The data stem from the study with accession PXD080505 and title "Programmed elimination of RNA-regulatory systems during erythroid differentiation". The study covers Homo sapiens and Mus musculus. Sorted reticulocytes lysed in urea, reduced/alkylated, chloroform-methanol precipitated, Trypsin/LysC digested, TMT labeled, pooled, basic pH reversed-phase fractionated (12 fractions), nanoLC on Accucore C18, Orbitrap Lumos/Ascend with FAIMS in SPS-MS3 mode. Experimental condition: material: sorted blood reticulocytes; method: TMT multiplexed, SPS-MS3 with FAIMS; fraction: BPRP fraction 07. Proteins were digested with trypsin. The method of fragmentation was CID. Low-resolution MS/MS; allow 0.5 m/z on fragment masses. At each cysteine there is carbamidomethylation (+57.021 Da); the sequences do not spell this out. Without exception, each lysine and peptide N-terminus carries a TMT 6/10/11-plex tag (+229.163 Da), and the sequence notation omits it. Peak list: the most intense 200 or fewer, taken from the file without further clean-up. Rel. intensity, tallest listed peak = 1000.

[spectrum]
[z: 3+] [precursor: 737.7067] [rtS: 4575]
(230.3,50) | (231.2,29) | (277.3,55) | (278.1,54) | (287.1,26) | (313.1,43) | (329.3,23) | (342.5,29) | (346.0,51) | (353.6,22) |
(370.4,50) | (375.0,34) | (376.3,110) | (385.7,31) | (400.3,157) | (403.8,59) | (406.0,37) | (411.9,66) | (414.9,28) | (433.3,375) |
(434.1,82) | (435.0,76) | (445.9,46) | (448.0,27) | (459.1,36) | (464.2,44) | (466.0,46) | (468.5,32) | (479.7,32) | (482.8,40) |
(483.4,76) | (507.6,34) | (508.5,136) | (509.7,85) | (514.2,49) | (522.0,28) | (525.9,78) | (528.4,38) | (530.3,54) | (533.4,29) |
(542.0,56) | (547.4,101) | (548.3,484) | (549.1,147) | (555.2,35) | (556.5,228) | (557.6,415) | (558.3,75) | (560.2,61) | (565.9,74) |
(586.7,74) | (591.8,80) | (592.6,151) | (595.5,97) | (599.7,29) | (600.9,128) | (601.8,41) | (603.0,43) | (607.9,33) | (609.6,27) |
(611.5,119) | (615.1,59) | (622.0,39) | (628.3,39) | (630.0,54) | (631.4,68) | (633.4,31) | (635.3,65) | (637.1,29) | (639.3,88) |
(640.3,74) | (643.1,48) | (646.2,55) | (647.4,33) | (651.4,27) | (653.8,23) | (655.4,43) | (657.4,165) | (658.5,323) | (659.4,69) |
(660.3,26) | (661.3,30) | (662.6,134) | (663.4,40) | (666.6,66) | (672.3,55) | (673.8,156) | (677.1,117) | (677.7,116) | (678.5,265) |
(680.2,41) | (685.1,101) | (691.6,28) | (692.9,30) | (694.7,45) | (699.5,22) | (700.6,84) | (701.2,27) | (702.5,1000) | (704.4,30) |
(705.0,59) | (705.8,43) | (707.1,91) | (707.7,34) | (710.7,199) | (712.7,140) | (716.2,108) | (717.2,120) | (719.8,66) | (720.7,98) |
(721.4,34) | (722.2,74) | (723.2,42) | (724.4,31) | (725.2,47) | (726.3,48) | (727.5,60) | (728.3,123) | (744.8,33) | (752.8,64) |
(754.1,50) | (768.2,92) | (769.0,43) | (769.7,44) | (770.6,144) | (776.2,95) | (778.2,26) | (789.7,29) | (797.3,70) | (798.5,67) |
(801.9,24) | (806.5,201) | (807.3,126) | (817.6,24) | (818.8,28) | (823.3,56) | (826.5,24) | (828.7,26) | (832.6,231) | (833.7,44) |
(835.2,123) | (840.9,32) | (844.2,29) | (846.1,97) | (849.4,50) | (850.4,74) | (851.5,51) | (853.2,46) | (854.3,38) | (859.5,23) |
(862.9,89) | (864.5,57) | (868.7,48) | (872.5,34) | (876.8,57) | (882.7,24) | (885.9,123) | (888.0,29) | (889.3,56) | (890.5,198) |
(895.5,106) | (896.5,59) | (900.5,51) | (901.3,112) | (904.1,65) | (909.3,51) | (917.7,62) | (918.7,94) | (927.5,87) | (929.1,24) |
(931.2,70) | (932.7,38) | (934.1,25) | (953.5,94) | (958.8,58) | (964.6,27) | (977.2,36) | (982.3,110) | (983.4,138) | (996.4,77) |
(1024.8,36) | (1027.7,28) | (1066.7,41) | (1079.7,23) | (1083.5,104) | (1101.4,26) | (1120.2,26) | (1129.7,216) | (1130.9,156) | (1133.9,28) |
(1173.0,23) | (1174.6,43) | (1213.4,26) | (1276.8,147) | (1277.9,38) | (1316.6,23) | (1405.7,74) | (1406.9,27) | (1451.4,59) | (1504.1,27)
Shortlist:
1. VAFYGQSFFEEEDGK [0.99]
Calculated monoisotopic mass: 2210.0937 Da
Precursor mass error: +2.0 ppm
Explained intensity: 23%
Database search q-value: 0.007
Observed mass: 2210.098 Da
Fragment matches:
* 376.3 = y1+
* 433.3 = y2+
* 548.3 = y3+
* 806.5 = y5+
* 1316.6 = y9+
* 658.5 = y9++
* 329.3 = b1+
* 400.3 = b2+
* 547.4 = b3+
* 895.5 = b6+
* 1129.7 = b8+
* 1276.8 = b9+
* 1405.7 = b10+
* 768.2 = b11++
* 832.6 = b12++
* 918.7 = b14++
* 556.5 = b8-H2O++
* 434.1 = y2+ 13C
* 549.1 = y3+ 13C
* 896.5 = b6+ 13C
* 1130.9 = b8+ 13C
* 1277.9 = b9+ 13C
* 1406.9 = b10+ 13C